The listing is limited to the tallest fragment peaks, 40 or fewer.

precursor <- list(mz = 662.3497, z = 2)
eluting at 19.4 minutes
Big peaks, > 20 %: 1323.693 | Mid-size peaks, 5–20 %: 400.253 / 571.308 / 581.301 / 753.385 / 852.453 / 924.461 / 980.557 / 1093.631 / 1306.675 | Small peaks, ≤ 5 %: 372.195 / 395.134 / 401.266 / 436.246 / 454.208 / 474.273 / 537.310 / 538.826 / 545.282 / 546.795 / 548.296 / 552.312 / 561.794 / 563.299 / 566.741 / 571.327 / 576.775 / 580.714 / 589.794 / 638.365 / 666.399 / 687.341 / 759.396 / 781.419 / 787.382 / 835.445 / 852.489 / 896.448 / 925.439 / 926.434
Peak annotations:
  400.253 y4
  537.310 y5 +H
  638.365 y6 +T
  753.385 y7 +D
  852.453 y8 +V
  980.557 y9 +K
  1093.631 y10 +I
  571.308 b5
  787.382 b7 +DT
  454.208 b8-NH3²⁺
Proposed peptide: DDIKVDTHPVGK - firm, 99%
Mods: none
Formula: C57H94N16O20
Monoisotopic mass: 1322.6830 Da
Matched intensity: 31%
Bond coverage: 7 of 11
Source protein: Hpt domain-containing protein (CCNA_01278, A0A0H3C6Y4)
Residues: 133-144
Residues the ladder does not order: P9-K12

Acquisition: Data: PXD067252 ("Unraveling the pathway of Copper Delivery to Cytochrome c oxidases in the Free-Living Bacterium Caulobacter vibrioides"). The sample was prepared from Caulobacter vibrioides NA1000. Recorded for this sample: strain: NA1000; material: whole cells. The proteins had been digested by trypsin. Spectra from timsTOF Pro.